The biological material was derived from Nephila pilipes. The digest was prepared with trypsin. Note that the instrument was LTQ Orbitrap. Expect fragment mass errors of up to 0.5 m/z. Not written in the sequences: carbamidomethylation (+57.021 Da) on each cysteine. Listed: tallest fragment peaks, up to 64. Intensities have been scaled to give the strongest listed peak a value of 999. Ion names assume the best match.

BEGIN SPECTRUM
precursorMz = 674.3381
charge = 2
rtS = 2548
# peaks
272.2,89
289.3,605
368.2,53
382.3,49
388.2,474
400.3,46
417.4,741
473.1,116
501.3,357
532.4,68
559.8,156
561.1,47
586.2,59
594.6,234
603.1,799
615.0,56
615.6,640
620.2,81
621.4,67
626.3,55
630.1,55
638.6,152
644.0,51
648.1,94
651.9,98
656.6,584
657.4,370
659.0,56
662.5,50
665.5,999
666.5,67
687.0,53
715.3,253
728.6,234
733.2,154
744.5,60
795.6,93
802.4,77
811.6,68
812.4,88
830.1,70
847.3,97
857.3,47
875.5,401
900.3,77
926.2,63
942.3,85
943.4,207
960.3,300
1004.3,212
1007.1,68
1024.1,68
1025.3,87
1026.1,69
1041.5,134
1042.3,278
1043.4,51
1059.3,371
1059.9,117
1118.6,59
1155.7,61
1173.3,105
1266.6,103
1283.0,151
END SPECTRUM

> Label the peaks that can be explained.
| m/z | ion |
|---|---|
| 289.3 | y2 +NR |
| 388.2 | y3 +V |
| 501.3 | y4 +L |
| 615.6 | y5 +N |
| 728.6 | y6 +L |
| 875.5 | y7 +M(+15.99) |
| 1004.3 | y8 +E |
| 1118.6 | y9 +N |
| 559.8 | y9^2 |
| 473.1 | b5 |
| 620.2 | b6 +M(+15.99) |
| 733.2 | b7 +L |
| 847.3 | b8 +N |
| 960.3 | b9 +L |
| 1059.3 | b10 +V |
| 1173.3 | b11 +N |
| 272.2 | y2-17 |
| 715.3 | b7-18 |
| 942.3 | b9-18 |
| 943.4 | b9-17 |
| 1041.5 | b10-18 |
| 1155.7 | b11-18 |
| 603.1 | y10^2 or b6-17 |
| 665.5 | precursor-18^2 |

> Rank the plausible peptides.
AASNEM(+15.99)LNLVNR
Confidence in the match: 99%